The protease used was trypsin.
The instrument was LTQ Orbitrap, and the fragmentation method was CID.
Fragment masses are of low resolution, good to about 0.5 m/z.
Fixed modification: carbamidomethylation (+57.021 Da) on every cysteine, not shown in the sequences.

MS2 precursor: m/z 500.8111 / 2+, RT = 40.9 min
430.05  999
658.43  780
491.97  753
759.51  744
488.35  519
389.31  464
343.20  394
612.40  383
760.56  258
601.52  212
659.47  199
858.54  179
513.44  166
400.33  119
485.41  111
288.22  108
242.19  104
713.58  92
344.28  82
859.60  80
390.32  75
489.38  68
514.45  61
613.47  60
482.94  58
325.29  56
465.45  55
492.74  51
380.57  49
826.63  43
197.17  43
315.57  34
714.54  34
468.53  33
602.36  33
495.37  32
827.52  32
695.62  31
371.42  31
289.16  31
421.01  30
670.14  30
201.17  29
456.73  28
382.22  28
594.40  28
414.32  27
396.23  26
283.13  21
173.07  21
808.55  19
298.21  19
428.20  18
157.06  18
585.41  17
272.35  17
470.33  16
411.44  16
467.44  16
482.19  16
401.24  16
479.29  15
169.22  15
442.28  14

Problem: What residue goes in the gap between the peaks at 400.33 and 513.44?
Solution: Between the peaks lies a gap of 113.11, matching leucine or isoleucine (L/I), for which the residue mass is 113.08.

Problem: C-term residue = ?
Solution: R = arginine.

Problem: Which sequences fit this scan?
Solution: AAVTGLVTLR
ID confidence: 99%

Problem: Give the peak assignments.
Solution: 288.22: y2; 389.31: y3; 488.35: y4; 601.52: y5; 658.43: y6; 759.51: y7; 858.54: y8; 430.05: y8++; 465.45: y9++; 242.19: b3; 343.20: b4; 400.33: b5; 513.44: b6; 612.40: b7; 713.58: b8; 826.63: b9; 325.29: b4-H2O; 382.22: b5-H2O; 495.37: b6-H2O; 594.40: b7-H2O; 808.55: b9-H2O; 485.41: a6; 491.97: precursor-H2O++; 390.32: y3 isotope; 401.24: b5 isotope; 489.38: y4 isotope; 514.45: b6 isotope; 602.36: y5 isotope; 613.47: b7 isotope; 659.47: y6 isotope; 714.54: b8 isotope; 760.56: y7 isotope; 859.60: y8 isotope

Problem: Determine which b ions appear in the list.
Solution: b3, b4, b5, b6, b7, b8 and b9.

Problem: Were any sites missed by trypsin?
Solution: No site was missed.

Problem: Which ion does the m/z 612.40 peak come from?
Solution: The peak at m/z 612.40 is the ion b7, which here means the first 7 residues (AAVTGLV), charge 1+.

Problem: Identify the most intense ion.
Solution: m/z 430.05 represents y8++, namely the last 8 residues (VTGLVTLR), charge 2+.